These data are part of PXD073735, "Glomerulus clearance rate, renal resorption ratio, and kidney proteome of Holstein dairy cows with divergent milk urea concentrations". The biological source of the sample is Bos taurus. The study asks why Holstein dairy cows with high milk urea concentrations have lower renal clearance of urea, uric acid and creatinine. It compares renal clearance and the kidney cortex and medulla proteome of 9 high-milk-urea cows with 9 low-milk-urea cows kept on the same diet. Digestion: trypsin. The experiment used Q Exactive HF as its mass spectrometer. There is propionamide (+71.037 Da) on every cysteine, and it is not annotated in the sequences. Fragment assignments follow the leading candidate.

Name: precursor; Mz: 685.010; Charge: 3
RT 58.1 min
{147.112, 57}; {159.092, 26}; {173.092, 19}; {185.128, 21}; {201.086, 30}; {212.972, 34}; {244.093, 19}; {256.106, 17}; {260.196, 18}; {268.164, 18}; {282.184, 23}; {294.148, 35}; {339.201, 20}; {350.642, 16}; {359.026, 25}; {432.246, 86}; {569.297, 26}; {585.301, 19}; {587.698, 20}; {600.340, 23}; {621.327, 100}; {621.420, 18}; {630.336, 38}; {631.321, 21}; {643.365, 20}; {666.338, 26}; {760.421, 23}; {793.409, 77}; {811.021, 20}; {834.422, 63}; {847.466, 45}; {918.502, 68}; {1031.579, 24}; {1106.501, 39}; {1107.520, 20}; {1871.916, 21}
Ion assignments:
147.112,y1
432.246,y4
760.421,y7
1106.501,y10
630.336,b5
834.422,b7
159.092,y3-H2O 2+
Likeliest peptide: RYPNVFGIGDCTNLPTSK, probability 0.90
Elemental formula: C90H141N25O28S | Theoretical neutral mass: 2052.0099 Da | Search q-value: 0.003 | Neutral mass: 2052.008 Da
Likely also present: LGPALATGNVVVMK (2+, m/z 685.40): b3 268.164, b4 339.201, y8 847.466, y9 918.502